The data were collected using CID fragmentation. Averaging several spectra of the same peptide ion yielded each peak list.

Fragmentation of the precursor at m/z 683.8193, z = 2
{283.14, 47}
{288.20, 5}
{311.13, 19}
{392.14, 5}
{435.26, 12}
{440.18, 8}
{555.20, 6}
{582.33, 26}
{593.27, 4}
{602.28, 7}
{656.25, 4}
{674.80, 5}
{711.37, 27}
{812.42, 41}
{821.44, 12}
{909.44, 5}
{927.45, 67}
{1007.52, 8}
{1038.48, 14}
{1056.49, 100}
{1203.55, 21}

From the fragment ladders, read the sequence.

The precursor is at m/z 683.8193, its charge is 2+, and its neutral mass is 1365.624 Da.

The y ladder begins at 19.018 (water plus a proton) and is read from the C-terminus:
y2 288.20: +269.18 = a gap that fits L/I + R (order open)
y3 435.26: +147.06 = F
y4 582.33: +147.07 = F
y5 711.37: +129.04 = E
y6 812.42: +101.05 = T
y7 927.45: +115.03 = D
y8 1056.49: +129.04 = E
y9 1203.55: +147.06 = F
From the end of the y ladder to the whole peptide (MH+): 163.08 = Y

b series, N-terminal end first, starting from the mass of a proton (1.007):
b2 311.13: +310.12 = a gap that fits F + Y (order open)
b3 440.18: +129.05 = E
b4 555.20: +115.02 = D
b5 656.25: +101.05 = T

The steps fix YFEDTEFF<gap 269.18>, where a mass stands for residues that they leave open.

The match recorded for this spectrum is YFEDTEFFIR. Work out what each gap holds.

IR weighs 269.185, for the gap of 269.18.
Whole peptide: calculated 1365.624 Da, measured 1365.624.

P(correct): 0.99
What each peak is: 1056.49 [y8], 927.45 [y7], 283.14 [a2], 812.42 [y6], 711.37 [y5], 582.33 [y4], 1203.55 [y9], 311.13 [b2], 1038.48 [y8-H2O], 435.26 [y3], 440.18 [b3], 602.28 [y9++], 555.20 [b4], 674.80 [precursor-H2O++], 392.14 [FED internal], 909.44 [y7-H2O], 288.20 [y2], 656.25 [b5], 593.27 [y9-H2O++]